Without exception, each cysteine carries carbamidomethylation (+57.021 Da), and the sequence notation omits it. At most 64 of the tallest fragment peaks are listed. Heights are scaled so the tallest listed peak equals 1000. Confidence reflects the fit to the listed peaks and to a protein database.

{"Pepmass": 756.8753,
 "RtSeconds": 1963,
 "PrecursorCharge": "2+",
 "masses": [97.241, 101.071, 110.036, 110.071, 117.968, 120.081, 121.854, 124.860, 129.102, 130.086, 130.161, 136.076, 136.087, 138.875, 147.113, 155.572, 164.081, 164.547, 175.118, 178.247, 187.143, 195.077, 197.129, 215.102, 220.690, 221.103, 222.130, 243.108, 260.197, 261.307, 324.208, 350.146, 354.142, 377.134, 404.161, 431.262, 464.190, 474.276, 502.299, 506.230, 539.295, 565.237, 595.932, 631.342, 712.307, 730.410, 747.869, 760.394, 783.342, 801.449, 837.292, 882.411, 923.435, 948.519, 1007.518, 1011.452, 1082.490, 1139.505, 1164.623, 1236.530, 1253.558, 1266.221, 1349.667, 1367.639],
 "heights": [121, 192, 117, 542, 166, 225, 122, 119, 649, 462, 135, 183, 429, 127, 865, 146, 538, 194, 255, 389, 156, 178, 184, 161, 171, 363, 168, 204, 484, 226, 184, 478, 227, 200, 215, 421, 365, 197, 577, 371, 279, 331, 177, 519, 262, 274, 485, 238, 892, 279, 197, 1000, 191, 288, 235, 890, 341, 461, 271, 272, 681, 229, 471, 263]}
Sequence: (+26.02)-HGENTFAVEAGNLK - probable
PTMs: an acetaldehyde adduct on the N-terminus
Mass error: -0.5 ppm
Explained intensity: 69%
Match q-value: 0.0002
Measured neutral mass: 1511.736 Da
Stretches of unproven order: none
Fragment matches:
mz,ion
147.11,y1 +K
260.20,y2 +L
431.26,y4 +GN
502.30,y5 +A
631.34,y6 +E
730.41,y7 +V
801.45,y8 +A
948.52,y9 +F
1349.67,y13
164.08,b1 +(+26.02)-H
221.10,b2 +G
350.15,b3 +E
464.19,b4 +N
565.24,b5 +T
712.31,b6 +F
783.34,b7 +A
882.41,b8 +V
1011.45,b9 +E
506.23,b9²⁺
1082.49,b10 +A
1139.51,b11 +G
1253.56,b12 +N
129.10,y1-H2O
130.09,y1-NH3
1236.53,b12-NH3
136.09,a1
747.87,parent-H2O²⁺
243.11,internal AGN
110.07,immonium H
120.08,immonium F

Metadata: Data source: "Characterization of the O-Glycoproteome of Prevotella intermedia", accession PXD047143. Source organism: Prevotella intermedia ATCC 25611 = DSM 20706. Experimental condition: strain: ATCC 25611. The enzyme used for digestion was trypsin. Spectra were acquired on Orbitrap Fusion Lumos.